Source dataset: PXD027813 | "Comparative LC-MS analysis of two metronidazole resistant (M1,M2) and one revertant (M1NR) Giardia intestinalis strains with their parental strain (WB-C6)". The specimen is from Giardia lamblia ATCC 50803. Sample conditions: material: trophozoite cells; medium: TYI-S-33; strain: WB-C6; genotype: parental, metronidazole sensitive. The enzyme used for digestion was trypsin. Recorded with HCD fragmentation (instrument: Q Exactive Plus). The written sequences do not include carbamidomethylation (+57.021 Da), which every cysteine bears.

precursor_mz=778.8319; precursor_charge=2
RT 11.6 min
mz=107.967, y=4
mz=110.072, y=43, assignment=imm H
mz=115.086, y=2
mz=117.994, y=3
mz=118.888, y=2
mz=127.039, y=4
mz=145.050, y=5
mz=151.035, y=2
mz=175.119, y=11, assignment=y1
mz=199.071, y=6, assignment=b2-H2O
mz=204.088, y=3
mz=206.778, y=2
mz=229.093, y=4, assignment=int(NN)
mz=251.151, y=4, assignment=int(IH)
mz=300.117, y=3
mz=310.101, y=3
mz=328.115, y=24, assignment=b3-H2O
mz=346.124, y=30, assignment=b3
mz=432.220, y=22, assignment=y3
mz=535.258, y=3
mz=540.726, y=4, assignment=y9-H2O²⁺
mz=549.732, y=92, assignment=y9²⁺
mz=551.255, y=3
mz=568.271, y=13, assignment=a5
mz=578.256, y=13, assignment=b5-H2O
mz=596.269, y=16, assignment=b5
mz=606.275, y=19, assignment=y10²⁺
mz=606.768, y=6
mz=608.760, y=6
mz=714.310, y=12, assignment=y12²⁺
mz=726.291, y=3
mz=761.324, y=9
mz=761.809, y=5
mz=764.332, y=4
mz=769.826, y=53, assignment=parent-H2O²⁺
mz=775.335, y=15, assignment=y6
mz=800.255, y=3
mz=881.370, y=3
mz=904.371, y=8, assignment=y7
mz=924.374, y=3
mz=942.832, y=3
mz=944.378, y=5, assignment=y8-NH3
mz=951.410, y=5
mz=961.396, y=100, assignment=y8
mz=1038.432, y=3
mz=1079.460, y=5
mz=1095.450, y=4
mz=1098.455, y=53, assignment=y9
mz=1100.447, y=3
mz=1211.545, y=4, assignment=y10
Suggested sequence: ESEIHGENNDQER
Match probability: 0.99
Alternatives: none
PTMs: none | Formula: C60H93N21O28 | Calculated mass: 1555.6499 Da | Mass error: -0.4 ppm | Share of listed intensity explained: 84% | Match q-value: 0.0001 | Source protein: Eukaryotic initiation factor 4E (GL50803_0096264, A0A644F4S5) | Protein's organism: Giardia intestinalis | Precursor neutral mass: 1555.649 Da | Stretches of unproven order: S2-E3, N8-D10, Q11-E12